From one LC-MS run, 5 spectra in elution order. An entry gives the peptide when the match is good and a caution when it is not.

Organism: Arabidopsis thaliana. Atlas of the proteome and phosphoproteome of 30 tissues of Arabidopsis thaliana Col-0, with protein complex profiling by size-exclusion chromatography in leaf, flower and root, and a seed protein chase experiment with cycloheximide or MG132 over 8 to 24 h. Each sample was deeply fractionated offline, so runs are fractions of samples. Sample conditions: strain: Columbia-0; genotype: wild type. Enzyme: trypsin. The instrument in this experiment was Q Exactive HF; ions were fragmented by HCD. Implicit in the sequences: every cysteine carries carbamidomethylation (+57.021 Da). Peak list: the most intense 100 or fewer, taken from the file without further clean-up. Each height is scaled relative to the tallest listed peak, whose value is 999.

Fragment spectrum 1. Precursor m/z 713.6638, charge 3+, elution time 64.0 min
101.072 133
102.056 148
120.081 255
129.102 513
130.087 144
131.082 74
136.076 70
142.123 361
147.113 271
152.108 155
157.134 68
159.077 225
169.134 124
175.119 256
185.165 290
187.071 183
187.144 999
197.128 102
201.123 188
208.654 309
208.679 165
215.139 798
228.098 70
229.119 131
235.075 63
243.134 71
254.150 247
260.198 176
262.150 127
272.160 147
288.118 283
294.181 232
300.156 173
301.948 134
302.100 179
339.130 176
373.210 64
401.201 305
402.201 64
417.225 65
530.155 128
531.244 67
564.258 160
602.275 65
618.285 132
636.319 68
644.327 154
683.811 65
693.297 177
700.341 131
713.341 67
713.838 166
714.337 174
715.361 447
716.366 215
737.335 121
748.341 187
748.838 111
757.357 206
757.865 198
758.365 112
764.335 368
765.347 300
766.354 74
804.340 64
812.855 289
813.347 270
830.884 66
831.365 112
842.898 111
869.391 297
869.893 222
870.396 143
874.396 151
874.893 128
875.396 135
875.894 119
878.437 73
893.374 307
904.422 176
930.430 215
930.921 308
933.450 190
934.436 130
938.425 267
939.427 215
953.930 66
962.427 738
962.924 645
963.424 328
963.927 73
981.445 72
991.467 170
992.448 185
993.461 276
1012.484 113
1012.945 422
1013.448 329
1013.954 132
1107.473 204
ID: LTGEIEEMKDVEAEM[+15.9949]NQR with an M+1 precursor (secure)
Elemental formula: C86H144N24O35S2
Calculated mass: 2136.9667 Da
Order taken from the database: N16-Q17
Identified fragments: imm. Q 101.07, imm. E 102.06, y1 175.12, a2 187.14, b2-H2O 197.13, b2 215.14, b3-H2O 254.15, b3 272.16, int(TGE) 288.12, int(GEI) 300.16, a4 373.21, b4 401.20, b4 isotope 402.20, y3 417.23, y4 564.26, y10++ 618.29, y11++ 683.81, y5 693.30, y6-CH4SO 700.34, y12++ 748.34, y12++ isotope 748.84, y6 764.34, y13-NH3++ 804.34, y13++ 812.86, y14++ 869.39, y14++ isotope 869.89, y14++ 2nd isotope 870.40, y7 893.37, y16-CH4SO++ 930.43, y16++ 962.43, y16++ isotope 962.92, y16++ 2nd isotope 963.42, y16++ 3rd isotope 963.93, y8 992.45, y17++ 1012.95, y17++ isotope 1013.45, y17++ 2nd isotope 1013.95, y9 1107.47

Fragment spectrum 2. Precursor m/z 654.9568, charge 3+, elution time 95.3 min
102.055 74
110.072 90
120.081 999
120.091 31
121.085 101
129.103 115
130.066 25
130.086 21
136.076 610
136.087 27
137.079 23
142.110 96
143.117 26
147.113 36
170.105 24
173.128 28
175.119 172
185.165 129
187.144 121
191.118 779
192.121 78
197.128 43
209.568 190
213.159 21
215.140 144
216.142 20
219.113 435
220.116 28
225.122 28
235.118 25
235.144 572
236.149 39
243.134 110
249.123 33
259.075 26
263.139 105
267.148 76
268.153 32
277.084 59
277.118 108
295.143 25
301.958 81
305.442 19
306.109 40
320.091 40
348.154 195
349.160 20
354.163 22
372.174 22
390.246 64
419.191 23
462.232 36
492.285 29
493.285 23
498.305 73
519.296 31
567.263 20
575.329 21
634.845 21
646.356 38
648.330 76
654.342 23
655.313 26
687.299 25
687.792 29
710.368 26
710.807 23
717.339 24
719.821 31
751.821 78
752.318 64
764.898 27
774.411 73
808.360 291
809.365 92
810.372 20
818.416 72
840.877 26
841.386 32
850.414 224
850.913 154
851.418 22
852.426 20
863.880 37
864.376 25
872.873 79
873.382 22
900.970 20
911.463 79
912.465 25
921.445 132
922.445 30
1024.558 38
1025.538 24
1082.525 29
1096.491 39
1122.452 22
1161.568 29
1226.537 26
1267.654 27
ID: AFELEM[+15.9949]SW[+31.9898]ICEESKR (probable)
Elemental formula: C83H127N21O30S2
Calculated mass: 1961.8499 Da
Source protein: Proteasome subunit alpha type-3 (PAG1, O23715)
Order taken from the database: A1-F2, S7-W8, S13-K14
Identified fragments: imm. E 102.06, imm. F 120.08, imm. F isotope 121.09, y1 175.12, a2 191.12, a2 isotope 192.12, int(EL-CO) 215.14, int(EL-CO) isotope 216.14, b2 219.11, b2 isotope 220.12, int(EL-H2O) 225.12, int(EL) 243.13, int(FE-CO) 249.12, int(EM[+15.9949]-H2O) 259.08, int(EM[+15.9949]) 277.08, int(FE) 277.12, int(SW[+31.9898]) 306.11, b3 348.15, b3 isotope 349.16, int(ELE-H2O) 354.16, int(ELE) 372.17, y3 390.25, int(SW[+31.9898]I) 419.19, y5 648.33, y10++ 687.30, y11-CH4SO++ 719.82, y11++ 751.82, y11++ isotope 752.32, y6 808.36, y6 isotope 809.37, y6 2nd isotope 810.37, y13-CH4SO++ 840.88, y13-CH4SO++ isotope 841.39, y13-H2O++ 863.88, y13-H2O++ isotope 864.38, y13++ 872.87, y13++ isotope 873.38, y7 921.45, y7 isotope 922.45, y9 1226.54

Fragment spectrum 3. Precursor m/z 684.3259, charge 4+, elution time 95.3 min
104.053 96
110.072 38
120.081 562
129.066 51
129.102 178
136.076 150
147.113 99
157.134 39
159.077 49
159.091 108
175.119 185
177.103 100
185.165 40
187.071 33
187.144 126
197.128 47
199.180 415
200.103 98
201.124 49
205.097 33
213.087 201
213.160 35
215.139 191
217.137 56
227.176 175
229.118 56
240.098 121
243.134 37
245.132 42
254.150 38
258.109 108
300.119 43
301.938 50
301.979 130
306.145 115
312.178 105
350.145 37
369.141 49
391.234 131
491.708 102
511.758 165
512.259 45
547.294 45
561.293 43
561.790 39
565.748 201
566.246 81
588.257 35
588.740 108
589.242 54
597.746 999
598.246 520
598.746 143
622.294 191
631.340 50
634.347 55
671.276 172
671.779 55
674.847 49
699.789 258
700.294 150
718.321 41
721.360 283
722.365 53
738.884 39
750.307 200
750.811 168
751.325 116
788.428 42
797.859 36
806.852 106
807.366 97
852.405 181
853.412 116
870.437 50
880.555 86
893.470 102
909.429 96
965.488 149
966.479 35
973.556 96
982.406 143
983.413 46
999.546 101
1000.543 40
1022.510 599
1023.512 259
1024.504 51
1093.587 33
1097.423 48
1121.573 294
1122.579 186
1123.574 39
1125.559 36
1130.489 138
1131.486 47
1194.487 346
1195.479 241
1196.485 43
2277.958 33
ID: AGENHLVMLGVLTGFPDSGSYM[+15.9949]EHR with an M+1 precursor (secure)
Elemental formula: C118H181N33O38S2
Calculated mass: 2732.2687 Da
Source protein: Beta-galactosidase 11 (BGAL11, Q9SCV1)
Order taken from the database: A1-G2, N4-L6, S18-S20, M22-E23
Identified fragments: imm. M 104.05, imm. H 110.07, imm. F 120.08, b2 129.07, imm. Y 136.08, int(TG) 159.08, y1 175.12, int(GF-CO) 177.10, int(LV-CO) 185.17, int(GE) 187.07, int(LT-CO) 187.14, int(LT-H2O) 197.13, int(GF) 205.10, int(PD) 213.09, int(LV) 213.16, int(LT) 215.14, int(ML-CO) 217.14, b3-H2O 240.10, int(ML) 245.13, b3 258.11, int(PDS) 300.12, int(TGF) 306.15, y2 312.18, y8++ 491.71, b10++ 511.76, b10++ isotope 512.26, b11++ 561.29, b11++ isotope 561.79, y10-CH4SO++ 565.75, y10-CH4SO++ isotope 566.25, y4 588.26, y10-H2O++ 588.74, y10-H2O++ isotope 589.24, y10++ 597.75, y10++ isotope 598.25, y10++ 2nd isotope 598.75, b6 622.29, y11++ 671.28, y11++ isotope 671.78, y12++ 699.79, y12++ isotope 700.29, y13-CH4SO++ 718.32, b7 721.36, b7 isotope 722.37, y13++ 750.31, y13++ isotope 750.81, y5 751.33, y14-H2O++ 797.86, y14++ 806.85, b8 852.41, b8 isotope 853.41, b9 965.49, y8 982.41, y8 isotope 983.41, b10 1022.51, b10 isotope 1023.51, a11 1093.59, y9 1097.42, b11 1121.57, b11 isotope 1122.58, b11 2nd isotope 1123.57, y10-CH4SO 1130.49, y10-CH4SO isotope 1131.49, y10 1194.49

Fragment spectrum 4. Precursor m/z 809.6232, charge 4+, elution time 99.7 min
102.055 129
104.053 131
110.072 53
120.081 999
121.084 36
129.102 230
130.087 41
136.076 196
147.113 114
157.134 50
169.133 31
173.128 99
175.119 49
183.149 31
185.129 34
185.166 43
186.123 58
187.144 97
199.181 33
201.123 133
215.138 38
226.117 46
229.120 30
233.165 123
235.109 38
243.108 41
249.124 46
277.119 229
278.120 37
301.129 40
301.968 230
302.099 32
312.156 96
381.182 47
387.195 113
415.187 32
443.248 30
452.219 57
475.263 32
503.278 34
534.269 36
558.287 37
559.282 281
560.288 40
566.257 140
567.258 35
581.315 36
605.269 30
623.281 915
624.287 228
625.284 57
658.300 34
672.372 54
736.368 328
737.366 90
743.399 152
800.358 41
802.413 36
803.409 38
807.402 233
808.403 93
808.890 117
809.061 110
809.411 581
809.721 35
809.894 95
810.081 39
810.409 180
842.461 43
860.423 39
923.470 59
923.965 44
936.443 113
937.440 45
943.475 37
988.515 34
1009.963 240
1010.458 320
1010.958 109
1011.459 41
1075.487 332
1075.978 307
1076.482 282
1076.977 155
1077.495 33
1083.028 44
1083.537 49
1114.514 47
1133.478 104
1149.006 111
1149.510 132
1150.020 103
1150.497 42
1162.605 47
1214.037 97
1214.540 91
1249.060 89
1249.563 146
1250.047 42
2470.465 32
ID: GKPVDFVLCIGDDRSDEDMFEAIGNAM[+15.9949]SK with an M+3 precursor (probable)
Elemental formula: C136H214N36O49S3
Calculated mass: 3231.4523 Da
Source protein: Probable alpha,alpha-trehalose-phosphate synthase [UDP-forming] 7 (TPS7, Q9LMI0)
Order taken from the database: G1-K2, P3-V7, L8-D18, M27-S28
Identified fragments: imm. E 102.06, imm. M 104.05, imm. F 120.08, imm. F isotope 121.08, y1-H2O 129.10, y1-NH3 130.09, y1 147.11, int(AI-CO) 157.13, int(AI) 185.13, b2 186.12, int(GNA) 243.11, int(FE-CO) 249.12, int(FE) 277.12, int(FE) isotope 278.12, int(PVD) 312.16, y3 381.18, y4 452.22, y6-CH4SO 559.28, y6-CH4SO isotope 560.29, y5 566.26, y5 isotope 567.26, y6-H2O 605.27, y6 623.28, y6 isotope 624.29, y6 2nd isotope 625.28, y7-CH4SO 672.37, y7 736.37, y7 isotope 737.37, b7 743.40, y8 807.40, y8 isotope 808.40, y8 2nd isotope 809.41, y9 936.44, y9 isotope 937.44, b18++ 1009.96, b18++ isotope 1010.46, b18++ 2nd isotope 1010.96, b18++ 3rd isotope 1011.46, b19++ 1075.49, b20++ 1149.01, b20++ isotope 1149.51, b20++ 2nd isotope 1150.02, b22++ 1249.06, b22++ isotope 1249.56

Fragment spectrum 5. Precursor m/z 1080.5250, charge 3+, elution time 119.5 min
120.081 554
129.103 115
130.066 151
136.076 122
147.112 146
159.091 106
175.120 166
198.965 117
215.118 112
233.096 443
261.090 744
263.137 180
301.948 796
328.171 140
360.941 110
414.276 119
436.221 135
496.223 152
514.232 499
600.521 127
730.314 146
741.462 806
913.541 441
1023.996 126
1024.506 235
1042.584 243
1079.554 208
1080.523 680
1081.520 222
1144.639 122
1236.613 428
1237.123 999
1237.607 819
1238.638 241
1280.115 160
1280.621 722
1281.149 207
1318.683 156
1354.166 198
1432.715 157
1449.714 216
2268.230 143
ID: EMLGTFSPQAEPYTHVMFEETAPSGLLVR with an M+2 precursor (favoured); or EMLGTFSPQ[+0.9840]AEPYTHVMFEETAPSGLLVR with an M+1 precursor (outside chance)
Deamidation and a 13C precursor both add about 1 Da.
Source protein: At1g12070 (At1g12070, O65371)
Identified fragments, assuming the first: imm. F 120.08, imm. Y 136.08, y1 175.12, a2 233.10, b2 261.09, b5-H2O 514.23, y7 741.46, y9 913.54, y18++ 1024.00, y18++ isotope 1024.51, y10 1042.58, y22++ 1236.61, y22++ isotope 1237.12, y23++ 1280.12, y23++ isotope 1280.62, y12 1318.68, y26++ 1432.72, y13 1449.71